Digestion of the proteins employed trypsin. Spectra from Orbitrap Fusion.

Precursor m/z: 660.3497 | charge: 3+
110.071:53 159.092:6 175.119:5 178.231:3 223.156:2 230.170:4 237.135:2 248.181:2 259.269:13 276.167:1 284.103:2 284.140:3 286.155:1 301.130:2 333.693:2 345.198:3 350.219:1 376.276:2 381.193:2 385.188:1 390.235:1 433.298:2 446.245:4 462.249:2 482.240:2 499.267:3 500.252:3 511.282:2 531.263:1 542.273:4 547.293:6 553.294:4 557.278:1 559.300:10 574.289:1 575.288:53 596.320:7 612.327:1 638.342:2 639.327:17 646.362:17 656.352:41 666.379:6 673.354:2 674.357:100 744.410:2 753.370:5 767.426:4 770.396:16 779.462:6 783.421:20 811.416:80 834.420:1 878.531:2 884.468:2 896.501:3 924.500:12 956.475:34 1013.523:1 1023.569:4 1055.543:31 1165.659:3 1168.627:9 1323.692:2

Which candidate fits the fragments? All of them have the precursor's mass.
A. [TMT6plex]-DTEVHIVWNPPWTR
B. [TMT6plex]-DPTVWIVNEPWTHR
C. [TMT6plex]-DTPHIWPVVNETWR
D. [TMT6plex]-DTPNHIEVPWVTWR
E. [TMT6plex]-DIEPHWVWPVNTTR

A, i.e. [TMT6plex]-DTEVHIVWNPPWTR.

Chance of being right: 0.99
Fragment ions: b(4) at 674.357, b(5) at 811.416, b(3) at 575.288, immonium H at 110.071, y(5) at 656.352, y(7) at 956.475, y(8) at 1055.543, a(5) at 783.421, y(5)-NH3 at 639.327, a(4) at 646.362, y(6) at 770.396, b(6) at 924.500, y(4) at 559.300, y(9) at 1168.627, b(8)-H2O++ at 596.320, a(3) at 547.293, immonium W at 159.092, y(6)-NH3 at 753.370, y(1) at 175.119, b(7) at 1023.569, b(2) at 446.245, tag ion at 230.170, y(4)-NH3 at 542.273, int PW at 284.140, b(1) at 345.198, a(6) at 896.501, int PPW at 381.193, y(5)-H2O at 638.342, int WN at 301.130, int VH at 237.135, int PPWT at 482.240, b(9) at 1323.692, y(3) at 462.249, int VHI at 350.219, int VW at 286.155, b(3)-H2O at 557.278, y(2) at 276.167, int PWT at 385.188